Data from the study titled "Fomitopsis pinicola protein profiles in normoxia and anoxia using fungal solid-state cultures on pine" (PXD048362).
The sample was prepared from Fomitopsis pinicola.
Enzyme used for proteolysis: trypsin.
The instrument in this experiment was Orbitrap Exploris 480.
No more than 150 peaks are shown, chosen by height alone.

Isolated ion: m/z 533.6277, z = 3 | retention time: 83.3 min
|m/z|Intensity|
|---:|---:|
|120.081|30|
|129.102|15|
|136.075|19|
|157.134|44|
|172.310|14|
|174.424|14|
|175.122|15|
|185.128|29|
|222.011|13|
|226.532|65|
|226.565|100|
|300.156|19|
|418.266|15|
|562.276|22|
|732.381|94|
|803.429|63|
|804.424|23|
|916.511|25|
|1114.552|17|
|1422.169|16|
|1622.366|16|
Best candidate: ALLDAAQIAGLNC[Carbamidomethyl]LR
Match probability: 0.90
Modified residues: carbamidomethylation on C13
Formula: C68H119N21O21S
Calculated mass: 1597.8610 Da
Error: +0.2 ppm
Matched intensity: 47%
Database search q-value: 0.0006
From protein: Heat shock protein 70 (FOMPIDRAFT_1025113, S8DVH0)
Location: 155-169
Neutral mass: 1597.861 Da
Ion assignments: 157.134 -> a2, 175.122 -> y1, 185.128 -> b2, 300.156 -> int LDA, 562.276 -> y4, 732.381 -> y6, 803.429 -> y7, 916.511 -> y8